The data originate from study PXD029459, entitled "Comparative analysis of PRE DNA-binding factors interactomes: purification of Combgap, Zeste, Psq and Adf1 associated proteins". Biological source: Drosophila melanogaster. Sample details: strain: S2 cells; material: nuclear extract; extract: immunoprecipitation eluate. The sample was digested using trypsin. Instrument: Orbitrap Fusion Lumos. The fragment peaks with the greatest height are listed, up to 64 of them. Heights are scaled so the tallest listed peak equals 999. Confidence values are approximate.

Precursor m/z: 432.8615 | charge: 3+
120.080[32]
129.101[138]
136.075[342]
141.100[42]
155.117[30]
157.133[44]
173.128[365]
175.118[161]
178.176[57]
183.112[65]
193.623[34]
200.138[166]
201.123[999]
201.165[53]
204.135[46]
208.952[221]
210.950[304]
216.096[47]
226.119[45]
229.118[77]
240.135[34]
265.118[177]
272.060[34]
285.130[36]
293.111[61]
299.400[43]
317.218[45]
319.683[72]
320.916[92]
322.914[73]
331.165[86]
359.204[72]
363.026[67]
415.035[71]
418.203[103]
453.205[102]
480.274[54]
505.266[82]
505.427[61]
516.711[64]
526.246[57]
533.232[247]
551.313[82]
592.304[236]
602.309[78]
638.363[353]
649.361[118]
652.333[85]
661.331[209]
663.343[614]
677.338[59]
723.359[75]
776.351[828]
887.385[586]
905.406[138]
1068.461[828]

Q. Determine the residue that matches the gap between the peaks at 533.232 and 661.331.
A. It works out to 128.099, which fits lysine (K) (residue mass 128.095).

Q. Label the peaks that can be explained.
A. 175.118 is y1 +R | 418.203 is y3 +NE | 533.232 is y4 +D | 661.331 is y5 +K | 331.165 is y5^2 | 776.351 is y6 +D | 905.406 is y7 +E | 453.205 is y7^2 | 1068.461 is y8 +Y | 229.118 is b2 +DL | 887.385 is y7-H2O | 201.123 is a2 | 265.118 is int(YE-CO) | 293.111 is int(YE) | 136.075 is immonium Y

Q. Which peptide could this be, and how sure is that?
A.
1. DLYEDKDNER [99%]